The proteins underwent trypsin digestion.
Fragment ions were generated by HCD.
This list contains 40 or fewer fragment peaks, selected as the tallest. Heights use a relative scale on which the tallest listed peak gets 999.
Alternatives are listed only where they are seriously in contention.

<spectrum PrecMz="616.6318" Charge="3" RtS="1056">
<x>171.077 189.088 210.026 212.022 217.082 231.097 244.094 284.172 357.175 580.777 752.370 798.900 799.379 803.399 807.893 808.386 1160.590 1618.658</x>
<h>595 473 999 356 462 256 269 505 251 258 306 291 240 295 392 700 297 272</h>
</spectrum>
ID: TDQTELNDKNYIEHK, probability 0.90
Calculated mass: 1846.8697 Da | Intensity explained: 52% | Cleavages seen: 5 of 14 | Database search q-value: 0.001 | Observed mass: 1846.874 Da | Residues the ladder does not order: T1-D2, T4-L6, N7-K9, N10-E13, H14-K15
Fragment annotation: a2 189.09 | b2 217.08 | internal TE 231.10 | internal DQ 244.09 | y2 284.17 | internal ELN 357.18 | y9^2 580.78 | y12^2 752.37 | y6 803.40 | y13-NH3^2 807.89 | y9 1160.59